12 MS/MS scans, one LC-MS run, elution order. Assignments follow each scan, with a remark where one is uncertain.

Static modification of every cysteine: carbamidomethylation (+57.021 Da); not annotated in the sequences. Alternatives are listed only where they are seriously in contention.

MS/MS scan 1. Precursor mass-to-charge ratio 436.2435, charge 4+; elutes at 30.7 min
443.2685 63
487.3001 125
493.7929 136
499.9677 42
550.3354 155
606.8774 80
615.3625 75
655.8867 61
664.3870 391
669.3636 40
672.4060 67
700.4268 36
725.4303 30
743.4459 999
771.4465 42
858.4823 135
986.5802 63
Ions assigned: y11^3+ 443.2685; y4 487.3001; y8^2+ 493.7929; y13^3+ 499.9677; y9^2+ 550.3354; y10^2+ 606.8774; y5 615.3625; y11^2+ 664.3870; y7 858.4823; y8 986.5802
Possible sequences:
#1 DEGIDLLKDKQALQR 99%

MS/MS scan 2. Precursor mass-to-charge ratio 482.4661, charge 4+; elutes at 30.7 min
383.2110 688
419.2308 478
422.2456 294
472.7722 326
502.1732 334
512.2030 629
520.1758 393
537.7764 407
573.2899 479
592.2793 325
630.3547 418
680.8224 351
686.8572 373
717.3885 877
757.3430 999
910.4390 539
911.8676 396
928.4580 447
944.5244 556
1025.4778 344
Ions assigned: no assignments
Possible sequences: none found

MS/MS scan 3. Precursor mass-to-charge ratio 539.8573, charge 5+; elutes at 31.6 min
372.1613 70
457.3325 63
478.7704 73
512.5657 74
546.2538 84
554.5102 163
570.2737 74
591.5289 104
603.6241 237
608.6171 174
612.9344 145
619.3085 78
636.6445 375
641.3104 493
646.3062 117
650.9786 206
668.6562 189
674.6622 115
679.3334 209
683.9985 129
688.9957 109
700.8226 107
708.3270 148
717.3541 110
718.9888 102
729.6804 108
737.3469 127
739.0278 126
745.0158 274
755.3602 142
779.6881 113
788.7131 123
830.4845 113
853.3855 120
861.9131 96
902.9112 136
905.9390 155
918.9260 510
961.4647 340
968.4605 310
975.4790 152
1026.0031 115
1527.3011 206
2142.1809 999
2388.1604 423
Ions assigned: no assignments
Possible sequences: no reliable match

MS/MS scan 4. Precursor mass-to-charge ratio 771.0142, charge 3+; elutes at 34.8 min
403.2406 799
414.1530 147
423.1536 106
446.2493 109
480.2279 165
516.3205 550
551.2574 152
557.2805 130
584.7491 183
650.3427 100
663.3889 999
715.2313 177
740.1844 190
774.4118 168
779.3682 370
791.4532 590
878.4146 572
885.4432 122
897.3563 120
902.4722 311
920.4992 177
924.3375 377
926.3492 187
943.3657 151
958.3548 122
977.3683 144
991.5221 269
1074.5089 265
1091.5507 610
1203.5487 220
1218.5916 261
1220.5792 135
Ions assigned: no assignments
Possible sequences: unassigned

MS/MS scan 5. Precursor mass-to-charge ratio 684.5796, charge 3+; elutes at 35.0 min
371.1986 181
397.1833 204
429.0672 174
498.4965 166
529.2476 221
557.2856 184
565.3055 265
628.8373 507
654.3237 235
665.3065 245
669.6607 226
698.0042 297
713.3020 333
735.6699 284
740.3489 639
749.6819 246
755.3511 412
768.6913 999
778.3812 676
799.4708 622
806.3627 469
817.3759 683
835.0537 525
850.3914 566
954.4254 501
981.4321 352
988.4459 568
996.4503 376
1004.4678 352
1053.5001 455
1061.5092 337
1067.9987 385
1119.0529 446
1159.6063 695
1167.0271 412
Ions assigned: no assignments
Possible sequences: none found

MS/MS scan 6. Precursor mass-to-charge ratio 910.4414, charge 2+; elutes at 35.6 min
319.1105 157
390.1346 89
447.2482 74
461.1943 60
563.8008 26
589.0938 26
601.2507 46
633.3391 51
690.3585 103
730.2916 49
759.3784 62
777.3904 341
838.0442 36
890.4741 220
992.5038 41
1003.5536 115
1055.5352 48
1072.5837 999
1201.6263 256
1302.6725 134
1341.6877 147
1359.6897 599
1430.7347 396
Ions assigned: b3 390.1346; b6 759.3784; y10 1302.6725; y11 1430.7347
Possible sequences:
#1 EMEKQIGYEFDFKR 40%

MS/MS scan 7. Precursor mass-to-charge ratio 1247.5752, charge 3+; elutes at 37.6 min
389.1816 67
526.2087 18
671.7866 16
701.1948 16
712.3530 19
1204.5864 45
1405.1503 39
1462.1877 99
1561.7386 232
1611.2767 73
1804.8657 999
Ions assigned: no assignments
Possible sequences: unassigned

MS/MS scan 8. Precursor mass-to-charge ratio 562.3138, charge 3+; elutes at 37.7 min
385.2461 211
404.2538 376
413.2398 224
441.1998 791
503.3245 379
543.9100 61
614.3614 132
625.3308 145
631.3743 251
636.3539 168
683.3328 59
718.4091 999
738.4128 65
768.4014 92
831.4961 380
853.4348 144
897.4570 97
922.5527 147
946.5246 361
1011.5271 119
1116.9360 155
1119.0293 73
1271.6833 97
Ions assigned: no assignments
Possible sequences: unidentified

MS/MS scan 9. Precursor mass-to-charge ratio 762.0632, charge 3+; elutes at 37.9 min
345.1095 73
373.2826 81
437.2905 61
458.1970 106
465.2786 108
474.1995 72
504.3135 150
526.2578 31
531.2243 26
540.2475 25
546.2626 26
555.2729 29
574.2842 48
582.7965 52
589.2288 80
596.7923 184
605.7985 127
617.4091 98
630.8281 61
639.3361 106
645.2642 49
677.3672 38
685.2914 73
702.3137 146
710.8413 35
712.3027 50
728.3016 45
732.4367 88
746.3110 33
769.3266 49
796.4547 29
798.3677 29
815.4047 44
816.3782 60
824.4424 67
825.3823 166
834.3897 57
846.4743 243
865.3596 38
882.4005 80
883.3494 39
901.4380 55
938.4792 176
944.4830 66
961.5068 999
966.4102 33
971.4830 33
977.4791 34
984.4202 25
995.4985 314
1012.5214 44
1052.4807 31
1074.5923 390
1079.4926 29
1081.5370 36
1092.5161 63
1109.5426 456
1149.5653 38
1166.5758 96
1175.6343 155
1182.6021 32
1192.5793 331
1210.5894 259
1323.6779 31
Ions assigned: no assignments
Possible sequences: no reliable match
Several fragments fit a peptide of similar m/z: IITHPNFNGNTLDNDIMLIK/3 at m/z 761.73, with y3 373.2826; b4 465.2786; y5 617.4091; y6 732.4367; y7 846.4743; y8 961.5068; y9 1074.5923; y10 1175.6343

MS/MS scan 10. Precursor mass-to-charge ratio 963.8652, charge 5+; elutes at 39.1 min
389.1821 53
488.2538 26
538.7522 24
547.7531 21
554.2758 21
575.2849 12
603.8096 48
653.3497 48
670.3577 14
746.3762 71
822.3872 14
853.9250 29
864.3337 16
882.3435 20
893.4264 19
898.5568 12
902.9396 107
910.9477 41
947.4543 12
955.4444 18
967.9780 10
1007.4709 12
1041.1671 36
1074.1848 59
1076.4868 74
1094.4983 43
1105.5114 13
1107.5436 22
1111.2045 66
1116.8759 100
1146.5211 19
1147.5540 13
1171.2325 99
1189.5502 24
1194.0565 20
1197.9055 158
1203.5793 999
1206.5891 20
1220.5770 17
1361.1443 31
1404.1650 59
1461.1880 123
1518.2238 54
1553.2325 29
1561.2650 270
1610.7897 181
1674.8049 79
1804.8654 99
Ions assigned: no assignments
Possible sequences: unidentified

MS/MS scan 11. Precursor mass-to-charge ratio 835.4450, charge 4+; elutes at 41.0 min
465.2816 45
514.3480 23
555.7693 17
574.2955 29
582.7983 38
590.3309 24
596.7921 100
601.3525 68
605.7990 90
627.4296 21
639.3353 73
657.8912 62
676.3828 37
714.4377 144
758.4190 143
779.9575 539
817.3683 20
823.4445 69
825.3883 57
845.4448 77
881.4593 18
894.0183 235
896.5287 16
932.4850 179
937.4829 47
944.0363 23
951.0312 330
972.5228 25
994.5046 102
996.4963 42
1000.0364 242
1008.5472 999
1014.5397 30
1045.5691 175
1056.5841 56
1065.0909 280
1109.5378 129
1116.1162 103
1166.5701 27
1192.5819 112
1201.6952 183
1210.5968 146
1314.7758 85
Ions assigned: no assignments
Possible sequences: unknown

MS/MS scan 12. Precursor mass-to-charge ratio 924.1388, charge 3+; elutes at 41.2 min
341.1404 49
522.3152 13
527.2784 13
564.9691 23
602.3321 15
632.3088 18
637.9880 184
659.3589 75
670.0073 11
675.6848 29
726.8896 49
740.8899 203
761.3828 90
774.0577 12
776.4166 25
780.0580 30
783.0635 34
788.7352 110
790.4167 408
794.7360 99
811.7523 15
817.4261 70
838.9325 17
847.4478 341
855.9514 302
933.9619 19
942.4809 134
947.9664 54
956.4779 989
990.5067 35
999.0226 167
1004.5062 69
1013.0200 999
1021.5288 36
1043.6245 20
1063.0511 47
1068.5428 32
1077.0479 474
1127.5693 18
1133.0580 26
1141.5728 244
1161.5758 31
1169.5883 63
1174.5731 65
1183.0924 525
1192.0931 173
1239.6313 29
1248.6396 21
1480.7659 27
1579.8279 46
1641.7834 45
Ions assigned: no assignments
Possible sequences: not identified

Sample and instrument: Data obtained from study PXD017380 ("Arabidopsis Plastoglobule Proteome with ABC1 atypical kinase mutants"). The origin of the sample is Arabidopsis thaliana. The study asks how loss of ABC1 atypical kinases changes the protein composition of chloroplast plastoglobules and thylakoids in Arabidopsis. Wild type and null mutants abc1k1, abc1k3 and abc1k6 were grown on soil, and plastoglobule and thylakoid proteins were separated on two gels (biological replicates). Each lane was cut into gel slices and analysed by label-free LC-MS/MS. Digested with trypsin. MS/MS acquired on Q Exactive.